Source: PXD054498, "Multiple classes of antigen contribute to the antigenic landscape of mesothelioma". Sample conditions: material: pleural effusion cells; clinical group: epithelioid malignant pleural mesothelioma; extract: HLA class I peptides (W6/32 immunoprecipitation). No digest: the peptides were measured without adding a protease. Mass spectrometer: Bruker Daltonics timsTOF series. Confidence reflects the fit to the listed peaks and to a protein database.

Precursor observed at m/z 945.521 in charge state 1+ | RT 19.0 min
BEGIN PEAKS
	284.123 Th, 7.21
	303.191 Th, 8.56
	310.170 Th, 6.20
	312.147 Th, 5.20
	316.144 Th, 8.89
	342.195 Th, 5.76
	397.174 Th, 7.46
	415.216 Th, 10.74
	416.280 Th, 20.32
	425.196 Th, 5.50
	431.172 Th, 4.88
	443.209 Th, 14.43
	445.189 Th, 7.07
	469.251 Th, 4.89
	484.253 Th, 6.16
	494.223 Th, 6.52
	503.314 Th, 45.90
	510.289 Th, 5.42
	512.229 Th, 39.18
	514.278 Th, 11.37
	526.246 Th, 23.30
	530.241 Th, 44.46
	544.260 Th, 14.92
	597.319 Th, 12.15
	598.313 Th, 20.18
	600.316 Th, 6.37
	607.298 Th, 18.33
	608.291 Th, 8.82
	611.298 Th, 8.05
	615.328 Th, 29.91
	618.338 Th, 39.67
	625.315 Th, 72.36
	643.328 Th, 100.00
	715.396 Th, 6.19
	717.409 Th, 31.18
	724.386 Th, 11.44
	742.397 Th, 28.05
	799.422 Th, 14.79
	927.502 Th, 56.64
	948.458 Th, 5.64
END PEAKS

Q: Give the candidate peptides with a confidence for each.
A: EVVDSLVGK - firm, 99%

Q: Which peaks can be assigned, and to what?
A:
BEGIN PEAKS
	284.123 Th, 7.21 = ?
	303.191 Th, 8.56 = y(3)
	310.170 Th, 6.20 = ?
	312.147 Th, 5.20 = ?
	316.144 Th, 8.89 = int(DSL)
	342.195 Th, 5.76 = ?
	397.174 Th, 7.46 = ?
	415.216 Th, 10.74 = a(4)
	416.280 Th, 20.32 = y(4)
	425.196 Th, 5.50 = b(4)-H2O
	431.172 Th, 4.88 = ?
	443.209 Th, 14.43 = b(4)
	445.189 Th, 7.07 = ?
	469.251 Th, 4.89 = ?
	484.253 Th, 6.16 = ?
	494.223 Th, 6.52 = ?
	503.314 Th, 45.90 = y(5)
	510.289 Th, 5.42 = ?
	512.229 Th, 39.18 = b(5)-H2O
	514.278 Th, 11.37 = ?
	526.246 Th, 23.30 = ?
	530.241 Th, 44.46 = b(5)
	544.260 Th, 14.92 = ?
	597.319 Th, 12.15 = ?
	598.313 Th, 20.18 = ?
	600.316 Th, 6.37 = y(6)-H2O
	607.298 Th, 18.33 = ?
	608.291 Th, 8.82 = ?
	611.298 Th, 8.05 = ?
	615.328 Th, 29.91 = a(6)
	618.338 Th, 39.67 = y(6)
	625.315 Th, 72.36 = b(6)-H2O
	643.328 Th, 100.00 = b(6)
	715.396 Th, 6.19 = ?
	717.409 Th, 31.18 = y(7)
	724.386 Th, 11.44 = b(7)-H2O
	742.397 Th, 28.05 = b(7)
	799.422 Th, 14.79 = b(8)
	927.502 Th, 56.64 = precursor-H2O
	948.458 Th, 5.64 = ?
END PEAKS

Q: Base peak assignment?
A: The identity of the m/z 643.328 peak is b(6): the first 6 residues (EVVDSL), charge 1+.

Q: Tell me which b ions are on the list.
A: b4, b5, b6, b7 and b8.

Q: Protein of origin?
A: Spindlin-1 (SPIN1, Q9Y657), residues 208 to 216 (shared; other genes: 1).

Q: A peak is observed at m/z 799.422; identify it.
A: m/z 799.422 is due to b(8), that is, the first 8 residues (EVVDSLVG), charge 1+.